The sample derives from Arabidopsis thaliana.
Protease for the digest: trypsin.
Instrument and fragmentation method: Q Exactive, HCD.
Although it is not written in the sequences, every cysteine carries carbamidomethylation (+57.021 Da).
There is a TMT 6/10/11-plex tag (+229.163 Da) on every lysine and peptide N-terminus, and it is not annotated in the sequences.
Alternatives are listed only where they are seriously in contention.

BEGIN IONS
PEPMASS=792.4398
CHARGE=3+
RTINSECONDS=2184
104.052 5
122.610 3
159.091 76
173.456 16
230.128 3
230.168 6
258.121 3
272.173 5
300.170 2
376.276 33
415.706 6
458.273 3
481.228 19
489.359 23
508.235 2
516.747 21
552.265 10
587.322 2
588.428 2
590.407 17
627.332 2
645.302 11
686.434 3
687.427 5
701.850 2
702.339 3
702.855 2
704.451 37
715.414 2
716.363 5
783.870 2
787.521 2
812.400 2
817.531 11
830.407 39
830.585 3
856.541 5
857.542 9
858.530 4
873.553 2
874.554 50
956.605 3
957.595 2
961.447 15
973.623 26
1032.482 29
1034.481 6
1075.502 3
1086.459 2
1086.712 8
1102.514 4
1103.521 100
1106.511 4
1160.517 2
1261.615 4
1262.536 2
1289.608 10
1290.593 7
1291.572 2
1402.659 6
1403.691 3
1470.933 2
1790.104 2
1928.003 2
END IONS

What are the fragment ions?
y1 (376.276), y2 (489.359), y3 (590.407), y4 (704.451), y5 (817.531), y6 (874.554), y7 (973.623), y8 (1086.712), b3 (587.322), b4 (716.363), b5 (830.407), b6 (961.447), b7 (1032.482), b8 (1103.521), b9 (1289.608), y4-H2O (686.434), y4-NH3 (687.427), y6-H2O (856.541), y7-NH3 (956.605), b5-H2O (812.400), int AW-CO (230.128), int AW (258.121), int WL-CO (272.173), int WL (300.170), imm(M) (104.052), imm(W) (159.091), whole tag (230.168)

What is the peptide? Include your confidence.
1) VEEENMAAWLVGINTLK, probability 0.99

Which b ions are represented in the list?
b3, b4, b5, b6, b7, b8 and b9.

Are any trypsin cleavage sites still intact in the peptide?
Count: 0.